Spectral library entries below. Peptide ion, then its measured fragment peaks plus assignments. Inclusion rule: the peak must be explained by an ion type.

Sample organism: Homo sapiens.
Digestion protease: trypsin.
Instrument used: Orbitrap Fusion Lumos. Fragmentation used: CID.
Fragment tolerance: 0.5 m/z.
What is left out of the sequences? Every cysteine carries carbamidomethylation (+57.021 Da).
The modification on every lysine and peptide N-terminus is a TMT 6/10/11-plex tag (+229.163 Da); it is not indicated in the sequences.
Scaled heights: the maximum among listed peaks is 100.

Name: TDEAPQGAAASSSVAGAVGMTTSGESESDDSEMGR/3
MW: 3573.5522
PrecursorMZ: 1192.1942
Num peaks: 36
646.36 72 b4
647.31 36 b4 isotope
809.30 31 y7
851.19 61 b17^2+
896.37 89 y8
897.37 52 y8 isotope
900.69 61 b18^2+
929.46 41 b19^2+
994.80 33 b20^2+
999.51 44 b8
1000.45 31 b8 isotope
1025.33 35 y9
1026.37 26 y9 isotope
1045.30 25 b21^2+
1070.51 45 b9
1071.51 38 b9 isotope
1086.82 67 y22^2+ or b22-H2O^2+
1112.44 100 y10
1113.42 78 y10 isotope
1130.34 58 y23^2+ or b23-H2O^2+
1141.67 58 b10
1142.59 44 b10 isotope
1228.60 28 b11
1298.45 92 y12
1299.45 85 y12 isotope
1385.52 62 y13
1386.47 54 y13 isotope
1486.49 29 y14
1501.67 57 b14
1502.71 58 b14 isotope
1572.72 37 b15
1587.56 29 y15
1700.83 29 b17 or b34^2+
1775.59 52 y17
1776.56 68 y17 isotope
1799.83 58 b18
Conf.: very strong, 99%